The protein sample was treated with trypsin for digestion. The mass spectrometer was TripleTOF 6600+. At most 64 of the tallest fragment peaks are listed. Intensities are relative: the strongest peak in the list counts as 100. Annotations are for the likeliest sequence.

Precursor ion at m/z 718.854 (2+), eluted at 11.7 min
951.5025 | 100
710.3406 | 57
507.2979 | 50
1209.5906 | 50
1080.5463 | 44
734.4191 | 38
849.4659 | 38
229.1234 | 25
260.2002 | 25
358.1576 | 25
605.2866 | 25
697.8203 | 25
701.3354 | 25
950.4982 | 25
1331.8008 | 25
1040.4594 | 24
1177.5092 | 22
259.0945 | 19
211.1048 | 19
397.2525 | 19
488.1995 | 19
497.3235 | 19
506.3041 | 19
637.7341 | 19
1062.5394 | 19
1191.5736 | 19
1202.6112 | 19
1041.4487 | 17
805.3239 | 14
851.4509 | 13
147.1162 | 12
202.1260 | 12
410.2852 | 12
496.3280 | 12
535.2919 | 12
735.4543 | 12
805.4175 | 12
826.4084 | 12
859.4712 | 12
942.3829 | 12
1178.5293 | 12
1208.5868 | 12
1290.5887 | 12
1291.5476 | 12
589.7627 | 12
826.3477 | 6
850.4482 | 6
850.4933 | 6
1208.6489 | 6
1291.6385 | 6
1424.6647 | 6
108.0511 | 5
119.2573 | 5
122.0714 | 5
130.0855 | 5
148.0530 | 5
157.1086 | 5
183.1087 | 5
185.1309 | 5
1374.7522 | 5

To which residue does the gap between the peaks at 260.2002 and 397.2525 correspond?
The observed gap, 137.0523, agrees with the residue mass of histidine (H), 137.0589.

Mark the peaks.
y1-NH3: 130.0855
b2-H2O: 211.1048
y2: 260.2002
b3: 358.1576
y3: 397.2525
y4: 496.3280
parent-NH3++: 710.3406
y6: 734.4191
y7: 849.4659
y8: 950.4982
b9: 1040.4594
y9-NH3: 1062.5394
b10: 1177.5092
y10-NH3: 1191.5736
y10: 1208.5868
b11: 1290.5887

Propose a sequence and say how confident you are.
(+42.01)-SVEETDTHVHLK
Confidence in the match: 0.99

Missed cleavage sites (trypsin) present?
No missed cleavages.